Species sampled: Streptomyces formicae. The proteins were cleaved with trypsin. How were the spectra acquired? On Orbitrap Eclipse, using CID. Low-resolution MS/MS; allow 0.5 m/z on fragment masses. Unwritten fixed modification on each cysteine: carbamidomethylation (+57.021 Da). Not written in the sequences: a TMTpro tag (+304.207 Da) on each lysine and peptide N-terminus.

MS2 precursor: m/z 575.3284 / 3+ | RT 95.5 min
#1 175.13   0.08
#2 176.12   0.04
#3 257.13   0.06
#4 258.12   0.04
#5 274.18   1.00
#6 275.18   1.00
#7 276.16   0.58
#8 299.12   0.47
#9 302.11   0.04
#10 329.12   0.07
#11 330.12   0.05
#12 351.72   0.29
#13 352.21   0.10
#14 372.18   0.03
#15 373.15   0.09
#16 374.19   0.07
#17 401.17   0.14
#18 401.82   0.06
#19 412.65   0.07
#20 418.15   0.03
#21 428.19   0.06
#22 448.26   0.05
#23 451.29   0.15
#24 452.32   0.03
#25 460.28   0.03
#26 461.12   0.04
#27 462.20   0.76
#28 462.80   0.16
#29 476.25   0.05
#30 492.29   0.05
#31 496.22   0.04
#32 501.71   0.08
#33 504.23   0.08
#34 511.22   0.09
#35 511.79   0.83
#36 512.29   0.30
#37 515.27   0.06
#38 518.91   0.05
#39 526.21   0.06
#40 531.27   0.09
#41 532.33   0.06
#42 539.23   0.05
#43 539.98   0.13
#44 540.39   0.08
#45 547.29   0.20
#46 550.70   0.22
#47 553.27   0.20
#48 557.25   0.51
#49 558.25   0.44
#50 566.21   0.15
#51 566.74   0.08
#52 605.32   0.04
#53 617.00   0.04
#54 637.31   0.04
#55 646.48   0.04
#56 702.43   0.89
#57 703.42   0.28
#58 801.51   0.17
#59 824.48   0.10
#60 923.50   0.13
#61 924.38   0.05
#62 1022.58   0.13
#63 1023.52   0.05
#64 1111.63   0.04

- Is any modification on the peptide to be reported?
  Nope.

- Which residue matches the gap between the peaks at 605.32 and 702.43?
  Measured gap 97.11 versus residue mass 97.05: a match to proline (P).

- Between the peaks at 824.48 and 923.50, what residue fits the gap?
  The two peaks differ by 99.02; this matches valine (V), residue mass 99.07.

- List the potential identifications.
  FEENVVPIGFLR
ID confidence: very high

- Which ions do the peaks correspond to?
    175.13 y1+
  351.72 y6++
  401.17 y7++
  452.32 b1+
  492.29 y4+
  511.79 b6++
  553.27 a2+
  605.32 y5+
  617.00 b8++
  702.43 y6+
  703.42 y6+ 13C
  801.51 y7+
  824.48 b4+
  923.50 b5+
  924.38 b5+ 13C
  1022.58 b6+
  1023.52 b6+ 13C

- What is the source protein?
  Methionine ABC transporter ATP-binding protein (KY5_1346c, A0A291Q4H0), residues 312 to 323.

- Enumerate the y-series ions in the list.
  y1, y4, y5, y6 and y7.